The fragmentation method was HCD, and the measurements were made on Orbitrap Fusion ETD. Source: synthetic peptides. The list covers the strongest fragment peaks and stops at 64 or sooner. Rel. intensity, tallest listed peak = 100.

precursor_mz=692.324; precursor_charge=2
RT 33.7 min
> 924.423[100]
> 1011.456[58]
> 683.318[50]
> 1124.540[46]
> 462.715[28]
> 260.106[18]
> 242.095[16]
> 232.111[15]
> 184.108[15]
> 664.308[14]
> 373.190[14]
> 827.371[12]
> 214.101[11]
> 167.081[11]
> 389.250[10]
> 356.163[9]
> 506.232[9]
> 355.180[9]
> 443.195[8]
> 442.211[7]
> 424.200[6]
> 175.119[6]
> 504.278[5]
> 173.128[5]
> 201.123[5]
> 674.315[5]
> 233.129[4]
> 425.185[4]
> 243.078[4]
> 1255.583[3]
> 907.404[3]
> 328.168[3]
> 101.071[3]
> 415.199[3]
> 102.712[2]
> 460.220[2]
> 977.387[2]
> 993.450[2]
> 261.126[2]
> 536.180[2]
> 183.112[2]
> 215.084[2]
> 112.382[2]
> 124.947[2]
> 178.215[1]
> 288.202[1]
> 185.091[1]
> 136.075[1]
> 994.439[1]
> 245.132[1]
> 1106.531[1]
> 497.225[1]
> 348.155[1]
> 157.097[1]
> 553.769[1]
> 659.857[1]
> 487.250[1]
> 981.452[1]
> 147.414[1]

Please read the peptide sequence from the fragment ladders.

The neutral mass of the precursor (m/z 692.324, 2+) is 1382.633 Da.

From the C-terminus, the y series, with water plus one proton (19.018) as its origin:
y1 175.119: +156.101 = R
y2 288.202: +113.083 = L/I
y3 389.250: +101.048 = T
y4 504.278: +115.028 = D
y5 664.308: +160.030 = C(+57.02)
y6 827.371: +163.063 = Y
y7 924.423: +97.052 = P
y8 1011.456: +87.033 = S
y9 1124.540: +113.084 = L/I
y10 1255.583: +131.043 = M
Last y -> MH+ (whole peptide): 128.06 = Q

b series | from N-terminus | start H+ (1.007):
b2 260.106: +259.099 = possibly C(+57.02) + V, or M + Q
b3 373.190: +113.084 = L/I
b4 460.220: +87.030 = S

We match the spectrum to QMLSPYC(+57.02)DTLR, calculated mass 1382.632 Da. These steps cannot tell L from I.

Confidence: 99%
What each peak is:
924.423  y(7)
1011.456  y(8)
683.318  precursor-H2O(2+)
1124.540  y(9)
462.715  y(7)(2+)
260.106  b(2)
242.095  b(2)-H2O
232.111  a(2)
664.308  y(5)
373.190  b(3)
827.371  y(6)
167.081  internal-SP-H2O
389.250  y(3)
356.163  b(3)-NH3
506.232  y(8)(2+)
355.180  b(3)-H2O
443.195  b(4)-NH3
442.211  b(4)-H2O
175.119  y(1)
504.278  y(4)
173.128  internal-LS-CO
201.123  internal-LS
233.129  internal-PY-CO
243.078  b(2)-NH3
1255.583  y(10)
907.404  y(7)-NH3
101.071  a(1)
460.220  b(4)
977.387  b(8)-H2O
993.450  y(8)-H2O
261.126  internal-PY
536.180  internal-PYC(+57.02)D
183.112  internal-LS-H2O
288.202  y(2)
185.091  internal-SP
136.075  immonium Y
994.439  y(8)-H2O+i
245.132  internal-ML
1106.531  y(9)-H2O
497.225  y(8)-H2O(2+)
348.155  internal-SPY
157.097  internal-SP-CO
553.769  y(9)-H2O(2+)
487.250  y(4)-NH3